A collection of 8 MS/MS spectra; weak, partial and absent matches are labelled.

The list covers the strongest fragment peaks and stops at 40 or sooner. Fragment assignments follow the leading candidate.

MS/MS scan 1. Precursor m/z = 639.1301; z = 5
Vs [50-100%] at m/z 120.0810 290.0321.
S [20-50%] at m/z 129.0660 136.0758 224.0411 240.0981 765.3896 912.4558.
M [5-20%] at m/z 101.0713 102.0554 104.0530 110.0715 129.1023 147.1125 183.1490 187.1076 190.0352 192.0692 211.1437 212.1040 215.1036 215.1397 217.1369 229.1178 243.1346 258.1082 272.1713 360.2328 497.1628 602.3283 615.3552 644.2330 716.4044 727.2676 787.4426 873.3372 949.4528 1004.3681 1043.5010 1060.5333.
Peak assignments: 272.1713 (y2 +PR), 615.3552 (y5 +SQK), 716.4044 (y6 +T), 787.4426 (y7 +A), 1060.5333 (y10 +DSA), 258.1082 (b2 +EQ), 1043.5010 (y10-NH3), 240.0981 (b2-H2O), 102.0554 (a1), 183.1490 (internal-PI-CO), 211.1437 (internal-PI), 229.1178 (internal-DL), 101.0713 (Q immonium), 110.0715 (H immonium), 120.0810 (F immonium), 136.0758 (Y immonium)
Putative IDs: {"EQFPILHQQVNGHDLVYLDSAATSQKPR": "60%", "another sequence or form": "40%"}

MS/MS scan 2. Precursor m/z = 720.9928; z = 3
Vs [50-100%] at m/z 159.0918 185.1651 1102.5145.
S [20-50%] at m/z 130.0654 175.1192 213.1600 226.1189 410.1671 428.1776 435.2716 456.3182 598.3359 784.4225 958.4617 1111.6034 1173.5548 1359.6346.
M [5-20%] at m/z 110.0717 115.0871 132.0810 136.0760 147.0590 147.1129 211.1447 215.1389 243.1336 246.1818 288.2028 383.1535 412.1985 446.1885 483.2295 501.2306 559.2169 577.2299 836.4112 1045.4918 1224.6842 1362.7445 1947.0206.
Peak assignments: 175.1192 (y1 +R), 288.2028 (y2 +L), 435.2716 (y3 +F), 598.3359 (y4 +Y), 784.4225 (y5 +W), 958.4617 (y6 +C[+71.0371]), 1045.4918 (y7 +S), 1102.5145 (y8 +G), 1173.5548 (y9 +A), 1359.6346 (y10 +W), 446.1885 (b4), 577.2299 (b5 +M), 428.1776 (b4-H2O), 559.2169 (b5-H2O), 226.1189 (internal-PQ), 412.1985 (internal-PQW), 136.0760 (Y immonium), 159.0918 (W immonium)
Putative IDs: {"ETNTMPQWAGSC[+71.0371]WYFLR": "90%"}

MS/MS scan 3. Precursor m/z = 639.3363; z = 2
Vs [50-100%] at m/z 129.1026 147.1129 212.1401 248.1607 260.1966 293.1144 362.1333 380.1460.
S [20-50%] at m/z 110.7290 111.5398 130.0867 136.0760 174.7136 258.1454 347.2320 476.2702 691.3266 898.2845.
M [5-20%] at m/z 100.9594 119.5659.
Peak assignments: nothing assigned
Putative IDs: no reliable match

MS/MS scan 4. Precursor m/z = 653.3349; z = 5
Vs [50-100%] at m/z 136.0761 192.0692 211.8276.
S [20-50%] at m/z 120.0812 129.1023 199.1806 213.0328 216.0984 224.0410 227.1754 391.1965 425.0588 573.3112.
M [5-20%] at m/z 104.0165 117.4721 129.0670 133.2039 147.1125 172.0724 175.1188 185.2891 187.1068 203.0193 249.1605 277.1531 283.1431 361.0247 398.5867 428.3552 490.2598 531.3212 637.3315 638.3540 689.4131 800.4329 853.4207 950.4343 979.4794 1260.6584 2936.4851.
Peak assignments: nothing assigned
Putative IDs: no reliable match

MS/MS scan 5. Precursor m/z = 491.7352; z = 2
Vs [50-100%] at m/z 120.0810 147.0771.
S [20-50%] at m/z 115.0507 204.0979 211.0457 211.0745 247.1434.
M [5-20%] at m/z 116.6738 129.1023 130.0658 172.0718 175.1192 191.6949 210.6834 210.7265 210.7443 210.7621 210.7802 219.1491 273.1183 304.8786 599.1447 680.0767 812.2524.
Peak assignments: nothing assigned
Putative IDs: unassigned

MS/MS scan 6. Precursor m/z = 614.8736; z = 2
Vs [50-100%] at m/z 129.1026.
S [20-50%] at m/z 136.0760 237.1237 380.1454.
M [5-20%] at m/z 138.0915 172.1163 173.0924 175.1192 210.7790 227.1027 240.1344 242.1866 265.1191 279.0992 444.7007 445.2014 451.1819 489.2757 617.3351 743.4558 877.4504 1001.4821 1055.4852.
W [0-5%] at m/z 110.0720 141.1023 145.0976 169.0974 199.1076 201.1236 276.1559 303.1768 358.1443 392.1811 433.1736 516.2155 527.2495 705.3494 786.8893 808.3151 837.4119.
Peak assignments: nothing assigned
Putative IDs: no reliable match

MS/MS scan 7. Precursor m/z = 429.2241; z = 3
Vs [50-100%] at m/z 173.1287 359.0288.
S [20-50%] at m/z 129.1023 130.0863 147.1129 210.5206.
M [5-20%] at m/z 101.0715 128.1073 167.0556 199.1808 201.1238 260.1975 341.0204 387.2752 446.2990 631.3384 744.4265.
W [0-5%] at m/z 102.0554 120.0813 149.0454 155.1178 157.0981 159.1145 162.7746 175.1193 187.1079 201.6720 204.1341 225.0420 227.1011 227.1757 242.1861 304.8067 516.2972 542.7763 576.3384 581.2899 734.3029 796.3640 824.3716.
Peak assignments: nothing assigned
Putative IDs: unknown

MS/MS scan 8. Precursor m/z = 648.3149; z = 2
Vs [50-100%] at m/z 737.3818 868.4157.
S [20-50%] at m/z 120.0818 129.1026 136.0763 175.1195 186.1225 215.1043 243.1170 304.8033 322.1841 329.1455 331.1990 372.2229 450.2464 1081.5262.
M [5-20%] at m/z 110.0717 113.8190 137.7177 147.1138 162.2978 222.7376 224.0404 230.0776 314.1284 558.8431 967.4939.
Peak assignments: nothing assigned
Putative IDs: unidentified

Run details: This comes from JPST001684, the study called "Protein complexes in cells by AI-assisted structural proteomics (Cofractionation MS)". Organism(s): Bacillus subtilis subsp. subtilis str. 168. The protein sample was treated with trypsin for digestion. Spectra from Q Exactive.